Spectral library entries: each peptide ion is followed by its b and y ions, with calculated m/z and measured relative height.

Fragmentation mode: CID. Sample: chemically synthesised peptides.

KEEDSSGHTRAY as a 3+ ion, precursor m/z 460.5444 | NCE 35
324.167	20	y5 2+
352.677	13	y6 2+
409.219	7	y3
435.683	10	b8 2+
439.709	70	y8 2+
486.207	3	b9 2+
497.223	17	y9 2+
502.214	20	b4
510.267	33	y4
561.744	23	y10 2+
599.776	3	b11 2+
626.265	100	y11 2+
647.326	7	y5
704.347	7	y6
733.300	7	b7

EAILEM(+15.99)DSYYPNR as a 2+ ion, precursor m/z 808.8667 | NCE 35
289.162	1	y2
314.171	4	b3
386.215	100	y3
427.255	1	b4
531.221	1	y8 2+
549.278	79	y4
556.298	3	b5
652.285	14	y10 2+
703.333	4	b6
708.827	16	y11 2+
712.341	9	y5
799.373	11	y6
818.360	2	b7
905.392	5	b8
914.400	11	y7
1061.436	20	y8
1068.455	37	b9
1190.478	23	y9
1231.519	71	b10
1303.562	17	y10
1442.614	3	b12

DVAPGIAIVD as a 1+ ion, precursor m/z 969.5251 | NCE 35
383.193	1	b4
553.298	6	b6
624.335	11	b7
684.393	100	y7
737.419	47	b8
755.430	18	y8
836.488	71	b9
854.498	3	y9

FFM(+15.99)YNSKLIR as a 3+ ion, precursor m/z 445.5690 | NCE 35
175.119	2	y1
288.203	3	y2
295.144	13	b2
308.711	2	y5 2+
365.732	3	y6 2+
401.287	8	y3
520.781	100	y8 2+
529.382	2	y4
594.316	79	y9 2+
616.414	3	y5
730.457	2	y6

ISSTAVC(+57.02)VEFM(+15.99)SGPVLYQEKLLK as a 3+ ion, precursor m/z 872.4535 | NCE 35
460.240	3	b5
461.274	2	y7 2+
501.376	2	y4
559.309	4	b6
567.350	1	y9 2+
615.876	3	y10 2+
630.419	2	y5
644.387	6	y11 2+
687.903	7	y12 2+
719.339	5	b7
758.477	4	y6
761.421	30	y13 2+
818.408	4	b8
834.955	28	y14 2+
899.476	26	y15 2+
921.540	1	y7
947.450	3	b9
949.011	23	y16 2+
1029.026	100	y17 2+
1034.625	2	y8
1078.560	78	y18 2+
1094.519	2	b10
1114.079	36	y19 2+
1164.603	16	y20 2+
1178.582	2	b21 2+
1208.119	41	y21 2+
1251.635	20	y22 2+
1374.799	2	y12

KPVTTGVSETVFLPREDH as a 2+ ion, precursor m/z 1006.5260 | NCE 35
426.271	2	b4
527.319	2	b5
556.247	1	y4
653.300	13	y5
665.325	1	y11 2+
683.409	6	b7
766.384	7	y6
770.441	2	b8
844.418	2	y15 2+
871.478	4	b16 2+
893.952	4	y16 2+
899.483	6	b9
913.453	8	y7
928.991	100	b17 2+
942.479	11	y17 2+
1099.599	4	b11
1113.569	6	y9
1242.611	2	y10
1246.668	7	b12
1329.643	8	y11
1359.752	15	b13
1428.712	1	y12
1485.733	4	y13
1586.781	2	y14
1687.829	3	y15
1856.975	1	b17

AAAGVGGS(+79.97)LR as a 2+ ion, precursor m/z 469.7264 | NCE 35
143.081	2	b2
175.119	6	y1
214.119	4	b3
271.140	7	b4
285.126	1	y5 2+
288.203	4	y2
334.660	3	y6 2+
363.171	6	y7 2+
370.208	62	b5
398.689	27	y8 2+
427.230	14	b6
434.208	6	y9 2+
455.201	7	y3
484.251	1	b7
512.223	14	y4
569.244	100	y5
651.250	6	b8
668.313	9	y6
725.334	15	y7
764.334	2	b9
796.371	6	y8

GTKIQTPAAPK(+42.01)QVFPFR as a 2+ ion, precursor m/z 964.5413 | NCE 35
400.255	7	b4
419.240	6	y3
483.274	2	b10 2+
528.314	4	b5
566.309	8	y4
568.327	1	b11 2+
601.838	1	y10 2+
629.362	12	b6
650.364	2	y11 2+
665.377	4	y5
700.888	2	y12 2+
726.414	2	b7
764.917	1	y13 2+
793.436	4	y6
797.452	2	b8
803.951	2	b15 2+
821.459	1	y14 2+
868.489	13	b9
877.485	1	b16 2+
885.507	5	y15 2+
936.031	2	y16 2+
1060.594	36	y8
1131.631	9	y9
1135.647	2	b11
1202.668	4	y10
1263.706	2	b12
1299.721	100	y11
1362.774	6	b13
1400.769	28	y12
1509.842	8	b14
1528.827	15	y13
1641.911	5	y14
1753.964	1	b16